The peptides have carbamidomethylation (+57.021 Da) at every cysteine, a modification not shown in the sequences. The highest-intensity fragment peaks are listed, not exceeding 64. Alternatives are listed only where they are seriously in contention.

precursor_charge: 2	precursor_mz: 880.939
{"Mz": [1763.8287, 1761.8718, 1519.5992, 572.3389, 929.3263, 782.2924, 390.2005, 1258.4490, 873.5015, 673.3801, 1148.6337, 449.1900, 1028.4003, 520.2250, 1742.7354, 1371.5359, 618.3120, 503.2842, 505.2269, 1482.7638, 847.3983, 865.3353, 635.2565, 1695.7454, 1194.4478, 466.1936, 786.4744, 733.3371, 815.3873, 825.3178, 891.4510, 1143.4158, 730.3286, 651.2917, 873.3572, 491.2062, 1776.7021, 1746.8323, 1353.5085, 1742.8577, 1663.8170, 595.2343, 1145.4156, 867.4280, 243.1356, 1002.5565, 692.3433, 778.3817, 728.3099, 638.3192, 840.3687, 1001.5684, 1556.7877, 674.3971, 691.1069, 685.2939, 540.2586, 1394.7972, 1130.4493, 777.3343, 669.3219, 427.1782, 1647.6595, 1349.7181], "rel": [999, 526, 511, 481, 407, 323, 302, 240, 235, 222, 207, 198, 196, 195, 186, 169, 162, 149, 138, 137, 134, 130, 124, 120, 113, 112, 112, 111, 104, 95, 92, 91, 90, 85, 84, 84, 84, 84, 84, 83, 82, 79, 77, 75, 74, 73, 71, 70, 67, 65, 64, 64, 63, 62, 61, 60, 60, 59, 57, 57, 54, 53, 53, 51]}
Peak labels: {"b5-H2O": 466.1936, "y5": 572.3389, "b6-H2O": 595.2343, "y6": 673.3801, "y7": 786.4744, "y8": 873.5015, "y9": 1001.5684, "y10": 1148.6337, "y14-H2O": 1556.7877}
Call: EGPEAEFQSLTPSQIK (highly likely)
Chemical formula: C77H121N19O28
Cleavages seen: 6 of 15
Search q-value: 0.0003
Protein match: Uncharacterized protein C1orf198 homolog (Q8C3W1)
Protein positions: 201-216

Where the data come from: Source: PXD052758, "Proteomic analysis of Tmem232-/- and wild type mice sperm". Source organism: Mus musculus. Sample conditions: material: sperm from caudal epididymis; time: 8 weeks old; multiplexed genotypes: Tmem232 knockout and wild type. The sample was digested using trypsin. The spectra were recorded on timsTOF Pro. Processing: isotope clusters collapsed and converted to charge 1; other peaks left as measured.